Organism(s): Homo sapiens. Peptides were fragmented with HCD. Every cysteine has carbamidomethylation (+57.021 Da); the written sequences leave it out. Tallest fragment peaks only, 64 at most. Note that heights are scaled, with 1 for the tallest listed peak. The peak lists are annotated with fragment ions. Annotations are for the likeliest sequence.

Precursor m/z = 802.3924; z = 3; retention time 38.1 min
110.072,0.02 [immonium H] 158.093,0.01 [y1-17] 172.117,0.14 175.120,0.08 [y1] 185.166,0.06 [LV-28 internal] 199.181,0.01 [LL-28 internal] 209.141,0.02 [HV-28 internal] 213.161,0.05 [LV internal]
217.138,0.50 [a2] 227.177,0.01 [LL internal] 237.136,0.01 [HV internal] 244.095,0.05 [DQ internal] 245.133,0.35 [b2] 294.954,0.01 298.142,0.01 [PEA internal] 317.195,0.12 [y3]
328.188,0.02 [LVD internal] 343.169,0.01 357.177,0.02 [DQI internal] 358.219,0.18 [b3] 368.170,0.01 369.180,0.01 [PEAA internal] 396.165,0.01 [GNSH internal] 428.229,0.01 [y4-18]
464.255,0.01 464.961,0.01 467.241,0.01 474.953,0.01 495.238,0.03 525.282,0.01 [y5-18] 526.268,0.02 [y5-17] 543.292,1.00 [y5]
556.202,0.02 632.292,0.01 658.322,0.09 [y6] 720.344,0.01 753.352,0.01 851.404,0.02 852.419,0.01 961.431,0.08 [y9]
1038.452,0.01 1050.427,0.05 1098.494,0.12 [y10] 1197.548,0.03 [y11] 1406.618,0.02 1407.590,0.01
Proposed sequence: MLLVDQIGNSHVHSTDDPEAAR, probable
PTMs: none
Chemical formula: C100H161N31O36S
Monoisotopic mass: 2404.1441 Da
Precursor error: +4.7 ppm
Matched intensity: 87%
Bonds covered: 9 of 21